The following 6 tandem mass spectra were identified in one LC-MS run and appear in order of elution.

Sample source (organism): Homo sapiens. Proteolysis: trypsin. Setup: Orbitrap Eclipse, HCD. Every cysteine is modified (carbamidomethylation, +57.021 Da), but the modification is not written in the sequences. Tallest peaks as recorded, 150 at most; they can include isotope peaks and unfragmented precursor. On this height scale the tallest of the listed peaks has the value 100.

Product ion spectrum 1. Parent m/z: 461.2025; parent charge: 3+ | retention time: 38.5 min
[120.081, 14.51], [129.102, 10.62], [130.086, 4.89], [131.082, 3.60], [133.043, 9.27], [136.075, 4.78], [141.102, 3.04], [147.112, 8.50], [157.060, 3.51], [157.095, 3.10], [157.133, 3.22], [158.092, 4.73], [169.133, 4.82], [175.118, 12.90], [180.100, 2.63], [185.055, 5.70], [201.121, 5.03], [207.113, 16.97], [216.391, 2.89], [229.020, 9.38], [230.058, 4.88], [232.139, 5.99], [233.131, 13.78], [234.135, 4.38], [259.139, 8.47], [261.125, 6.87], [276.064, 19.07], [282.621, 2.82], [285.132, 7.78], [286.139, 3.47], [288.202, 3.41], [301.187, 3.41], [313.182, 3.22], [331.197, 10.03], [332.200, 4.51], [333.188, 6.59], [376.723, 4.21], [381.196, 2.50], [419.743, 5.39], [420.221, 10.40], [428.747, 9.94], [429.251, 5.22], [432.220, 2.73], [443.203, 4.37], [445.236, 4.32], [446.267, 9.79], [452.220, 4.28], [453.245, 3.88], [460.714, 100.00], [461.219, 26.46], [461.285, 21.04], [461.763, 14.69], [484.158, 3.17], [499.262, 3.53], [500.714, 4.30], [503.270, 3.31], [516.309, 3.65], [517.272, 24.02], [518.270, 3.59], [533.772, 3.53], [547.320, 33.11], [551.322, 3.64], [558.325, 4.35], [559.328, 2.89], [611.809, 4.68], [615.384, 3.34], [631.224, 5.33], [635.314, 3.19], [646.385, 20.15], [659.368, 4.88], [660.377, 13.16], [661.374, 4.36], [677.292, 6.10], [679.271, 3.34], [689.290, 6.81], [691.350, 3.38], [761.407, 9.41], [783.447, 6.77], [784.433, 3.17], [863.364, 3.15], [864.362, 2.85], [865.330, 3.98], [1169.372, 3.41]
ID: SFFHCADPSASR
ID confidence: 99%
Modified residues: only the fixed ones
Intensity explained: 20%
Order taken from the database: S1-F3, A6-D7, A10-S11
Ion assignments: 120.081 [imm(F)], 133.043 [imm(C(cam))], 158.092 [y1-NH3], 175.118 [y1], 207.113 [a2], 259.139 [y5²⁺], 333.188 [y3], 420.221 [y4], 484.158 [internal HCAD], 499.262 [y5-H2O], 500.714 [y9²⁺], 517.272 [y5], 518.270 [y5 iso1], 679.271 [b5], 863.364 [y8], 864.362 [y8 iso1], 865.330 [b7]

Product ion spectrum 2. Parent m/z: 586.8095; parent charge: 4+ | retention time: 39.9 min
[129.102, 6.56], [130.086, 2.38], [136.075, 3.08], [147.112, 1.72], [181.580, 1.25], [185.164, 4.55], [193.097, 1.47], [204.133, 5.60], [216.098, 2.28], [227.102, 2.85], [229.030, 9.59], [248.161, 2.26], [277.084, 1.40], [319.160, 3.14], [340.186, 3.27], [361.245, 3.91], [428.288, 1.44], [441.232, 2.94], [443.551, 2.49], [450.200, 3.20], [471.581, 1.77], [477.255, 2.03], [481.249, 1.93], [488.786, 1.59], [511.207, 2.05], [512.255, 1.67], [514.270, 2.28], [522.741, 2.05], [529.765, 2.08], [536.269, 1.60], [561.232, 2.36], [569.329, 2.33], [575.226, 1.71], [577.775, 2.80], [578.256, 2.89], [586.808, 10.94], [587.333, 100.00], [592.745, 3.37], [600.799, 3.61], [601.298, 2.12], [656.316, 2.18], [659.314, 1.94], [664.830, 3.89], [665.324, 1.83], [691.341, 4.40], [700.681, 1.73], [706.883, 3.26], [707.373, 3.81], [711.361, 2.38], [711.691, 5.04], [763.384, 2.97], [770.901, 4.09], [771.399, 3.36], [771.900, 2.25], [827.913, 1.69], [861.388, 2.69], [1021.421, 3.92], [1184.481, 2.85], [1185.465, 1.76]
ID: LVHSRPLSQHQEQIIQMN(deam)GK
ID confidence: 99%
Modified residues: deamidation on N18
Intensity explained: 26%
Order taken from the database: L1-V2, H3-P6, L7-E12
Ion assignments: 129.102 [y1-H2O], 130.086 [y1-NH3], 147.112 [y1], 185.164 [a2], 204.133 [y2], 319.160 [y3], 450.200 [y4], 471.581 [b12³⁺], 514.270 [b13³⁺], 561.232 [y5-NH3], 578.256 [y5], 586.808 [p⁴⁺], 691.341 [y6], 711.361 [y18³⁺], 711.691 [y18³⁺ iso1], 770.901 [b13²⁺], 771.399 [b13²⁺ iso1], 771.900 [b13²⁺ iso2], 827.913 [y14²⁺]

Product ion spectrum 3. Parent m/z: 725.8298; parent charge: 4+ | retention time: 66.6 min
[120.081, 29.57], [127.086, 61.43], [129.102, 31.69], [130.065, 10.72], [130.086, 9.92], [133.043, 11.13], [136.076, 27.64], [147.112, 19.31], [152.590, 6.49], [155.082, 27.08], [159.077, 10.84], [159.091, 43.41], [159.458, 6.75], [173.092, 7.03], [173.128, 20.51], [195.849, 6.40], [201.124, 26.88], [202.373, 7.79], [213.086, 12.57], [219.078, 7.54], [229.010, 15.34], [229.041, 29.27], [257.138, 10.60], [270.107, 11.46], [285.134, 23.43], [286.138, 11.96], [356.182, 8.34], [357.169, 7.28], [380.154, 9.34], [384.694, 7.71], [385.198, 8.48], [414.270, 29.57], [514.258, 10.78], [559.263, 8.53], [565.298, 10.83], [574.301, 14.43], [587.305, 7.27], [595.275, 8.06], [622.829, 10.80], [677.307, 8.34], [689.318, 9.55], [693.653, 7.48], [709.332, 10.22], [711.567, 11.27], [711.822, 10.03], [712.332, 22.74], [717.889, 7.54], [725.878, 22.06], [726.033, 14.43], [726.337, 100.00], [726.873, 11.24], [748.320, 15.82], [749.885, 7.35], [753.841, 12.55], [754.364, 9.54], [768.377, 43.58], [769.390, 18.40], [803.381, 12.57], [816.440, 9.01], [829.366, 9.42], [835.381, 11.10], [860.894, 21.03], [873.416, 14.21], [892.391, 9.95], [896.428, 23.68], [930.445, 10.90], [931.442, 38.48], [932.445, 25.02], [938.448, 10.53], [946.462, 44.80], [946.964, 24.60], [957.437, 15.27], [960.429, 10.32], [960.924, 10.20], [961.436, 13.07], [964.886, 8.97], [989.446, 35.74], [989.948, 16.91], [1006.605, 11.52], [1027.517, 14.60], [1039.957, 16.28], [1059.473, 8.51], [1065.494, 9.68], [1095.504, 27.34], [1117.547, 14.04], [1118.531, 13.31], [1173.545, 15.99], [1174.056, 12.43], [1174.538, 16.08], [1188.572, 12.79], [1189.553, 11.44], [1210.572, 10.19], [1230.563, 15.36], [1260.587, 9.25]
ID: GPN(deam)GASAGVAAQHSQCFAAWYGHCPGLK
ID confidence: 90%
Modified residues: deamidation on N3
Intensity explained: 33%
Order taken from the database: G1-P2, G4-V9, A11-A18, P25-L27
Ion assignments: 120.081 [imm(F)], 127.086 [a2], 129.102 [y1-H2O], 130.086 [y1-NH3], 133.043 [imm(C(cam))], 136.076 [imm(Y)], 147.112 [y1], 155.082 [b2], 159.091 [imm(W)], 270.107 [b3], 356.182 [y6²⁺], 380.154 [b5-H2O], 384.694 [y7²⁺], 414.270 [y4], 559.263 [y9²⁺], 574.301 [y5], 712.332 [b9], 768.377 [y7], 892.391 [b19²⁺], 931.442 [y8], 932.445 [y8 iso1], 1059.473 [y18²⁺], 1188.572 [y10]

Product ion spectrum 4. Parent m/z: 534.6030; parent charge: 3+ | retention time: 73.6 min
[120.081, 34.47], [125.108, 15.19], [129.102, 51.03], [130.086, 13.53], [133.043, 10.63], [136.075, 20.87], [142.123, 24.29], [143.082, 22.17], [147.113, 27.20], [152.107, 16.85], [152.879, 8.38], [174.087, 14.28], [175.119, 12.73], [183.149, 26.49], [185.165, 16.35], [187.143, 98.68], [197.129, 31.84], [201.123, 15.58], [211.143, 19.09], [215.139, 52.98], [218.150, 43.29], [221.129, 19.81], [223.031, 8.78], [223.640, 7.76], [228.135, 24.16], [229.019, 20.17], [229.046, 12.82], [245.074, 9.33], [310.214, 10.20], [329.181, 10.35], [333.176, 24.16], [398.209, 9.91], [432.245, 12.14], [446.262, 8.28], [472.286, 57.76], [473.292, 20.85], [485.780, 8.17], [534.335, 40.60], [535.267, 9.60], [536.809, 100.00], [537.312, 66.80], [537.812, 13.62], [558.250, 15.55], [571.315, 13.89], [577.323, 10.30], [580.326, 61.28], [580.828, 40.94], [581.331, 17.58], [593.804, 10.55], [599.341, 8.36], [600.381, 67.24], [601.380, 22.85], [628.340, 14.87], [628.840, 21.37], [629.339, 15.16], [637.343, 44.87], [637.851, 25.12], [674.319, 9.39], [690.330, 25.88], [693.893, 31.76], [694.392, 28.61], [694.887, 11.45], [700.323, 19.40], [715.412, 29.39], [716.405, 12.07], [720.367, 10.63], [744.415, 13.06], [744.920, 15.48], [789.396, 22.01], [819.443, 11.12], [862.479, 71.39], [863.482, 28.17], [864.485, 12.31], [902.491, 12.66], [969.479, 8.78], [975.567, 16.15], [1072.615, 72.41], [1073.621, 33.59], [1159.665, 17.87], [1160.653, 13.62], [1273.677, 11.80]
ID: AALCHFIVDELN(deam)AK
ID confidence: 99%
Modified residues: deamidation on N12
Intensity explained: 17%
Order taken from the database: L3-C4, H5-F6, D9-E10
Ion assignments: 120.081 [imm(F)], 129.102 [y1-H2O], 130.086 [y1-NH3], 133.043 [imm(C(cam))], 143.082 [b2], 147.113 [y1], 201.123 [y2-NH3], 218.150 [y2], 333.176 [y3], 446.262 [y4], 593.804 [y10²⁺], 690.330 [y6], 700.323 [b6], 789.396 [y7], 902.491 [y8]

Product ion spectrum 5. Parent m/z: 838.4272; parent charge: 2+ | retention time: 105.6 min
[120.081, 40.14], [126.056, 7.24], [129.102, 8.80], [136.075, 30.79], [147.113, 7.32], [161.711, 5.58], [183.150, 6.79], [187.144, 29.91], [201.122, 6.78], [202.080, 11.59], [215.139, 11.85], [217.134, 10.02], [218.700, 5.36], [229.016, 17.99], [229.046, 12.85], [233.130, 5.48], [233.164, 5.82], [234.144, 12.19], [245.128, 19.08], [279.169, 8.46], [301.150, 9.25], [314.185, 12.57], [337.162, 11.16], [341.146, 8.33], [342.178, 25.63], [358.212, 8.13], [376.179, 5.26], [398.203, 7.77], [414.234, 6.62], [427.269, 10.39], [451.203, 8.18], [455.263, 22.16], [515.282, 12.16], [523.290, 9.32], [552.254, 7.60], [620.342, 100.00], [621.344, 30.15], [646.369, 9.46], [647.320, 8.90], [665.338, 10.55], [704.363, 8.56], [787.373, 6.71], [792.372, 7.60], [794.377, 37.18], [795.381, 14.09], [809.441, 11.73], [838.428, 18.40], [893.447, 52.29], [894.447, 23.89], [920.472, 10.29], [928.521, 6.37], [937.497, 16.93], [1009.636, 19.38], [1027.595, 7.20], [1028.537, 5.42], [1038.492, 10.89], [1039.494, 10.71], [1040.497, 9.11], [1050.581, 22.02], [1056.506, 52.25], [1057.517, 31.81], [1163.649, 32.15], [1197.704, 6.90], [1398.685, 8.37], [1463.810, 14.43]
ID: AHQNTLEVYPPFLF
ID confidence: 99%
Modified residues: none
Intensity explained: 63%
Order taken from the database: A1-Q3, P11-F12, L13-F14
Ion assignments: 120.081 [imm(F)], 136.075 [imm(Y)], 187.144 [internal TL-CO], 215.139 [internal TL], 217.134 [internal PF-CO], 245.128 [internal PF], 279.169 [y2], 337.162 [b3], 342.178 [internal PPF], 358.212 [internal PFL], 451.203 [b4], 455.263 [internal PPFL], 523.290 [y4], 552.254 [b5], 620.342 [y5], 621.344 [y5 iso1], 647.320 [b6-H2O], 665.338 [b6], 794.377 [b7], 795.381 [b7 iso1], 838.428 [p²⁺], 893.447 [b8], 894.447 [b8 iso1], 1038.492 [b9-H2O], 1039.494 [b9-H2O iso1], 1040.497 [b9-H2O iso2], 1056.506 [b9], 1057.517 [b9 iso1]

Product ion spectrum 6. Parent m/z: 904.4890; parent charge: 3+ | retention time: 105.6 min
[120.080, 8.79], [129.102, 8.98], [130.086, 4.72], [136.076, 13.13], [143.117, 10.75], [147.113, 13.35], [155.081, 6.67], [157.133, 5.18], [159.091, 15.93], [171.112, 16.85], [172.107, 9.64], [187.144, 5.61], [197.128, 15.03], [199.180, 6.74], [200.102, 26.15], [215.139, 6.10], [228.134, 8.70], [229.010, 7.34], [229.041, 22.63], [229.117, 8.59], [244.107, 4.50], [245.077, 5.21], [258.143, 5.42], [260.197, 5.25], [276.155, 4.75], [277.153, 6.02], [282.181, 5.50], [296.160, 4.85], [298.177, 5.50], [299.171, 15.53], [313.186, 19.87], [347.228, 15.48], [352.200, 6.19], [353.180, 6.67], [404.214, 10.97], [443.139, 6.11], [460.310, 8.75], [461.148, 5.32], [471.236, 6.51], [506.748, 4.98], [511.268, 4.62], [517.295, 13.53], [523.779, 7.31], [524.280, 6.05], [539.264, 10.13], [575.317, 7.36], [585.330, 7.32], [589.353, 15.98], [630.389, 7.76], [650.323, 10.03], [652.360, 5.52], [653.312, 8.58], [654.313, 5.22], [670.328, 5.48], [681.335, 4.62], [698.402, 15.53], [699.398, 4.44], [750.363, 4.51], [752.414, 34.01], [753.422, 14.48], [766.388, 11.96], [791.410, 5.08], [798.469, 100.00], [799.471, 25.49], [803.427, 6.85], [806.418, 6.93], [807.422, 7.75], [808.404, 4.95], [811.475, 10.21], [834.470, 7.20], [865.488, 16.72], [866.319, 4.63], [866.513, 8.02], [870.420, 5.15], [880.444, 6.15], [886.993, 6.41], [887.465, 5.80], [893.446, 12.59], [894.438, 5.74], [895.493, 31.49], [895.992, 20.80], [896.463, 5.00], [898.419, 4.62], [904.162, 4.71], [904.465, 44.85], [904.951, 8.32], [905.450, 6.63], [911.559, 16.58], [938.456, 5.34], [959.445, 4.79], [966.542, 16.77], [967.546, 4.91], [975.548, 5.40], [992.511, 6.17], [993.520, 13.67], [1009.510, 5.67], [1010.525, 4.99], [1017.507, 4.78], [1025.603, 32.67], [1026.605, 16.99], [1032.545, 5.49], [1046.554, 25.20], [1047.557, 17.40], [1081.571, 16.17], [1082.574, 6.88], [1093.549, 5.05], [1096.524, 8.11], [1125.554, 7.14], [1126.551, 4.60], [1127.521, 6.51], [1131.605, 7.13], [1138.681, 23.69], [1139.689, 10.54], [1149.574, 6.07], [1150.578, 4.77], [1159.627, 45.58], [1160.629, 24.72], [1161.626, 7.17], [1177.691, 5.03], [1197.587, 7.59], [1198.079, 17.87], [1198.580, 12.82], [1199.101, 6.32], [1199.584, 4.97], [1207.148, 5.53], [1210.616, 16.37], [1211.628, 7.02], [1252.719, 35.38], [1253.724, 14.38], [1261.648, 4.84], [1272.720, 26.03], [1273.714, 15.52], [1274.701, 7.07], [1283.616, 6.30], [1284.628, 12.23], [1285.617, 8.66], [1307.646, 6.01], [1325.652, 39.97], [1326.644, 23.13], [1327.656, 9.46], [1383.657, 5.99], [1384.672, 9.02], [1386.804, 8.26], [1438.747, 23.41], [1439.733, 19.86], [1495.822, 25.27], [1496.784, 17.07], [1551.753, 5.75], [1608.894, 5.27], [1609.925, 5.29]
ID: VAQYLLDKDLIIDEDTLYELSLK isolated at M+1
ID confidence: 99%
Modified residues: none
Intensity explained: 31%
Order taken from the database: V1-A2, Y4-L5, L6-D7, K8-D9
Ion assignments: 129.102 [y1-H2O], 130.086 [y1-NH3], 136.076 [imm(Y)], 143.117 [a2], 147.113 [y1], 171.112 [b2], 260.197 [y2], 299.171 [b3], 347.228 [y3], 460.310 [y4], 461.148 [internal DEDT], 523.779 [b9²⁺], 524.280 [b9²⁺ iso1], 575.317 [b5], 589.353 [y5], 752.414 [y6], 753.422 [y6 iso1], 803.427 [b7], 806.418 [b14-H2O²⁺], 865.488 [y7], 966.542 [y8], 967.546 [y8 iso1], 1046.554 [b9], 1047.557 [b9 iso1], 1081.571 [y9], 1082.574 [y9 iso1], 1159.627 [b10], 1160.629 [b10 iso1], 1161.626 [b10 iso2], 1210.616 [y10], 1211.628 [y10 iso1], 1261.648 [y21-H2O²⁺], 1272.720 [b11], 1273.714 [b11 iso1], 1307.646 [y11-H2O], 1325.652 [y11], 1438.747 [y12]